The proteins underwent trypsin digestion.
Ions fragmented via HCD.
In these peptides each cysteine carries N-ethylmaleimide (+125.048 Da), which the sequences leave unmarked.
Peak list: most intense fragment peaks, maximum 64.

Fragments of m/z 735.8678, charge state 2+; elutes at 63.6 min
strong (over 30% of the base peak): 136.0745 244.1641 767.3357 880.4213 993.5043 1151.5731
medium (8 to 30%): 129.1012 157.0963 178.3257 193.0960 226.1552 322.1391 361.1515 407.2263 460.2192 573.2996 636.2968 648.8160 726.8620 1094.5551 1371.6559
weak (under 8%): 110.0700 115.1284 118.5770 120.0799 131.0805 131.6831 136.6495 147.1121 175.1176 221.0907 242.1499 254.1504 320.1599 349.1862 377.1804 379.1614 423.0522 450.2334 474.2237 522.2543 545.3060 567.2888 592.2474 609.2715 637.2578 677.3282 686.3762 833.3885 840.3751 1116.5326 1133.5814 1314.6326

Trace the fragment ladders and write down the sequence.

The precursor's neutral mass is 1469.721 Da, given m/z 735.8678 and charge 2+.

From a start of water plus a proton (19.018), the y ions read from the C-terminal end:
y1 147.1121: +128.0943 = K
y2 244.1641: +97.0520 = P
y3 407.2263: +163.0622 = Y
y4 522.2543: +115.0280 = D
y5 636.2968: +114.0425 = N
y6 767.3357: +131.0389 = M
y7 880.4213: +113.0856 = L/I
y8 993.5043: +113.0830 = L/I
y9 1094.5551: +101.0508 = T
y10 1151.5731: +57.0180 = G
y11 1314.6326: +163.0595 = Y
y12 1371.6559: +57.0233 = G
From the last y ion up to MH+: 99.07 = V

The b ladder begins at 1.007 (a proton) and is read from the N-terminus:
b(n) 157.0963: +156.0890 = perhaps R, or G + V (order unknown)
b(n) 320.1599: +163.0636 = Y
b(n) 377.1804: +57.0205 = G

Assigned peptide VGYGTILMNDYPK, theoretical mass 1469.722 Da. Note that the steps do not separate L from I.

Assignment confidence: confident, 99%
Fragment annotation:
a_2: 129.1012
imm Y: 136.0745
y_1: 147.1121
b_2: 157.0963
GY-CO internal: 193.0960
GY internal: 221.0907
y_2-H2O: 226.1552
y_2: 244.1641
b_3: 320.1599
YGT internal: 322.1391
a_4: 349.1862
b_4: 377.1804
GYGT internal: 379.1614
y_3: 407.2263
b_5-H2O: 460.2192
y_4: 522.2543
y_10-H2O++: 567.2888
b_6-H2O: 573.2996
y_5: 636.2968
y_11-H2O++: 648.8160
y_12-H2O++: 677.3282
prec-H2O++: 726.8620
y_6: 767.3357
y_7: 880.4213
y_8: 993.5043
y_9: 1094.5551
y_10: 1151.5731
y_11: 1314.6326
y_12: 1371.6559